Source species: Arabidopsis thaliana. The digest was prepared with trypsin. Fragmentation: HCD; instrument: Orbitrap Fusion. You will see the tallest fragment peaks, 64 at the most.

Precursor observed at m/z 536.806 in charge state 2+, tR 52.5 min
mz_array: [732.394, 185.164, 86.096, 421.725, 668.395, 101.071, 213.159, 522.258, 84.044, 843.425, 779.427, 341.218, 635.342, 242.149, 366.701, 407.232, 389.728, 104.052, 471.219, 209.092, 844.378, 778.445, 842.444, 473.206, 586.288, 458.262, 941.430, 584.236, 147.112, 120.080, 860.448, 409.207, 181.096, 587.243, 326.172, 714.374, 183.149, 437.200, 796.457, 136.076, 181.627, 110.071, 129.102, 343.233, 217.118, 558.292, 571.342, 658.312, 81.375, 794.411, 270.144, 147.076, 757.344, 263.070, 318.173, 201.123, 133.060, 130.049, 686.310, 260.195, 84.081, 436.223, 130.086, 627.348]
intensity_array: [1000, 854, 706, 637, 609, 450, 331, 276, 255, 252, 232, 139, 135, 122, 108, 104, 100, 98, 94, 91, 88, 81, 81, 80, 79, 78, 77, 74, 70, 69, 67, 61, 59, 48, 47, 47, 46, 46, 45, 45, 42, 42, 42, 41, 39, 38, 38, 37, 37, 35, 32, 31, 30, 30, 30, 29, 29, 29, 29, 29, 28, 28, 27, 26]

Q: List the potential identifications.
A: VIQPIDM[Oxidation]IK (confidence 99%)

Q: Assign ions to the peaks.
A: 84.044 (immonium Q-NH3); 84.081 (immonium K-NH3); 86.096 (immonium L/I); 101.071 (immonium Q); 104.052 (immonium M); 129.102 (y1-H2O); 130.086 (y1-NH3); 147.112 (y1); 185.164 (a2); 213.159 (b2); 242.149 (internal-IQ); 260.195 (y2); 263.070 (internal-DM[Oxidation]); 318.173 (y5^2); 326.172 (internal-PID); 341.218 (b3); 343.233 (y3-CH4SO); 366.701 (y6^2); 407.232 (y3); 421.725 (y7-H2O^2); 458.262 (y4-CH4SO); 473.206 (internal-PIDM[Oxidation]); 522.258 (y4); 571.342 (y5-CH4SO); 586.288 (internal-PIDM[Oxidation]I); 635.342 (y5); 668.395 (y6-CH4SO); 732.394 (y6); 796.457 (y7-CH4SO); 842.444 (y7-H2O); 843.425 (y7-NH3); 860.448 (y7)

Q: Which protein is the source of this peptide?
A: Mitochondrial dicarboxylate/tricarboxylate transporter DTC (DTC, Q9C5M0), residues 31 to 39 (not unique: other genes encoding it, 1).